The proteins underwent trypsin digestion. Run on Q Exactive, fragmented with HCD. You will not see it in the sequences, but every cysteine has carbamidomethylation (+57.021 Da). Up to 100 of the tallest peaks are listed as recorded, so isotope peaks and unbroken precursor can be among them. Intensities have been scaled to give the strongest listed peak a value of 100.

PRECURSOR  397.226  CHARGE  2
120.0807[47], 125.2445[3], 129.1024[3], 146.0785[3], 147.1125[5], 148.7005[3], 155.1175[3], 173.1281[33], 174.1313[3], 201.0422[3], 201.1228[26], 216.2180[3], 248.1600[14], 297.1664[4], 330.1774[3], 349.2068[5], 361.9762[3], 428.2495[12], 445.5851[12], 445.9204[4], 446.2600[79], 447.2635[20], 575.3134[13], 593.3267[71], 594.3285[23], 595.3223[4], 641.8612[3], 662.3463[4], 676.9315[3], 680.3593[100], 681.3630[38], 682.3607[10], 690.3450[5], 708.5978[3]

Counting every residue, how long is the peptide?
Its length is 7 residues.

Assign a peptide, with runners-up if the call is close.
#1 LSFPTTK - secure, 99%

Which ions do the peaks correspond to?
680.36 (y6) | 446.26 (y4) | 593.33 (y5) | 120.08 (imm(F)) | 681.36 (y6+i) | 173.13 (a2) | 201.12 (b2) | 594.33 (y5+i) | 447.26 (y4+i) | 248.16 (y2) | 575.31 (y5-H2O) | 428.25 (y4-H2O) | 682.36 (y6+2i) | 147.11 (y1) | 349.21 (y3) | 662.35 (y6-H2O) | 297.17 (y5^2) | 129.10 (y1-H2O) | 174.13 (a2+i) | 330.18 (b3-H2O)

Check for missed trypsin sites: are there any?
No missed cleavages.

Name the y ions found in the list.
y1, y2, y3, y4, y5 and y6.